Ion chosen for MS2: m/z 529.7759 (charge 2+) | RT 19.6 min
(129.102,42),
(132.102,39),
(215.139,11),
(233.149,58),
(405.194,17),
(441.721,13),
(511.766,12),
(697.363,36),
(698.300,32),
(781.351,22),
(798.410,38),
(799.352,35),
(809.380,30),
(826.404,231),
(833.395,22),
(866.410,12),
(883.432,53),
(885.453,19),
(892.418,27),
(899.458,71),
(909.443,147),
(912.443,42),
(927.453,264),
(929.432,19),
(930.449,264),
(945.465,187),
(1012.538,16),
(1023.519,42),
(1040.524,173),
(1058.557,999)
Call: KPREGEETL
Confidence in the match: 0.99
Mods: none
Elemental formula: C44H75N13O17
Precursor mass error: -3.0 ppm
Share of listed intensity explained: 43%
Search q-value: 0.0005
Protein match: Kynureninase (KYNU, Q16719)
Position in protein: 191-199
Protein's organism: Homo sapiens
Neutral mass: 1057.537 Da
Order taken from the database: R3-E6
Fragment assignments: y1 (132.10), y2-H2O (215.14), y2 (233.15), b7-NH3++ (405.19), b6 (697.36), a7 (798.41), b7-NH3 (809.38), b7 (826.40), y7 (833.40), a8 (899.46), b8-H2O (909.44), y8-H2O (912.44), b8 (927.45), y8 (930.45)

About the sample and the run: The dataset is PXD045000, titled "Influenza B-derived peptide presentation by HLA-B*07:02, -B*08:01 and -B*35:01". Material from Homo sapiens was analysed. The experiment did not involve protease digestion of the sample. The instrument was Q Exactive.